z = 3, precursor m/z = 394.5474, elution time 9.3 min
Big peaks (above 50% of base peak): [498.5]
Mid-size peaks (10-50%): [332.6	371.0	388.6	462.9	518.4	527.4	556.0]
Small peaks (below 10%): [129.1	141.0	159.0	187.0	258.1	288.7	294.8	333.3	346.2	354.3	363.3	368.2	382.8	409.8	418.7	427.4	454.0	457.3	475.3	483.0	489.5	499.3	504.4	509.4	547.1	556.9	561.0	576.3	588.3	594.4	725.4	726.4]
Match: ADAAKHLEAGAK (99%)
Elemental formula: C50H84N16O17; Error: +0.3 ppm; Matched intensity: 78%; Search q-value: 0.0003; Organism: Bacillus subtilis; Measured neutral mass: 1180.620 Da; Order not shown by the fragments: A9-G10
Fragment assignments: a2 159.0; b2 187.0; y6^2 294.8; y10^3 332.6; y4 346.2; y7^2 363.3; y11^3 371.0; prec-H2O^3 388.6; y8^2 427.4; y9^2 462.9; y5 475.3; b10^2 483.0; y10^2 498.5; b11^2 518.4; y11^2 556.0; b6-H2O 576.3; y6 588.3; b6 594.4; y7 725.4; y7 M+1 726.4

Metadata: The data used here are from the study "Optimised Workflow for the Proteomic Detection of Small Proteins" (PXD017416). Origin (species): Bacillus subtilis subsp. subtilis str. 168. The protein sample was treated with trypsin for digestion. Fragmentation by CID. Fragment m/z values are accurate only to about 0.5.